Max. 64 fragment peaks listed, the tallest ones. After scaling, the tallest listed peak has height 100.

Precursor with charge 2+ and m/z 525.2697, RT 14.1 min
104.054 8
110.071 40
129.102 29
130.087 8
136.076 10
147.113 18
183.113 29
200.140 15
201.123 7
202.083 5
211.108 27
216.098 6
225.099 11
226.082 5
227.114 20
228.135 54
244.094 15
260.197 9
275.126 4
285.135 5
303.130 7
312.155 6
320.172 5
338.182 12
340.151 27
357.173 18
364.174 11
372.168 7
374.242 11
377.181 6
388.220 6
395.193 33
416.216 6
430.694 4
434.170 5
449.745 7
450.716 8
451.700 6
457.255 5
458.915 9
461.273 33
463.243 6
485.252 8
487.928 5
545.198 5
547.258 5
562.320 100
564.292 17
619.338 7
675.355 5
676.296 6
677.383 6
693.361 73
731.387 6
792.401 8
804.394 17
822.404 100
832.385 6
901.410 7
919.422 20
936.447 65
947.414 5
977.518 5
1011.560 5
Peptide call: LNEMTSNIK - 99%
Mass error: +2.4 ppm | Share of listed intensity explained: 68% | Bond coverage: 8 of 8 | Taxon: Methanococcus maripaludis
Assigned peaks:
* 562.320 = y5
* 822.404 = y7
* 693.361 = y6
* 936.447 = y8
* 228.135 = b2
* 461.273 = y4
* 129.102 = y1-H2O
* 340.151 = b3-NH3
* 211.108 = b2-NH3
* 919.422 = y8-NH3
* 357.173 = b3
* 147.113 = y1
* 804.394 = y7-H2O
* 200.140 = a2
* 244.094 = int NE
* 338.182 = y6-H2O 2+
* 374.242 = y3
* 260.197 = y2
* 104.054 = Imm-M
* 130.087 = y1-NH3
* 303.130 = int TSN
* 416.216 = int TSNI
* 216.098 = int NE-CO
* 676.296 = b6
* 226.082 = int NE-H2O
* 434.170 = int MTSN
* 675.355 = y6-H2O
* 202.083 = int SN

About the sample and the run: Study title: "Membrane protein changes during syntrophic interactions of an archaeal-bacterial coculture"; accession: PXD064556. Species in the dataset: Nitratidesulfovibrio vulgaris str. Hildenborough and Methanococcus maripaludis S2. Sample conditions: treatment: monoculture; material: whole cells; medium: CCMA medium, anaerobic, 37 °C; time: stationary phase. Proteins were digested with trypsin. The mass spectrometer used was Orbitrap Exploris 480, with HCD as the fragmentation method.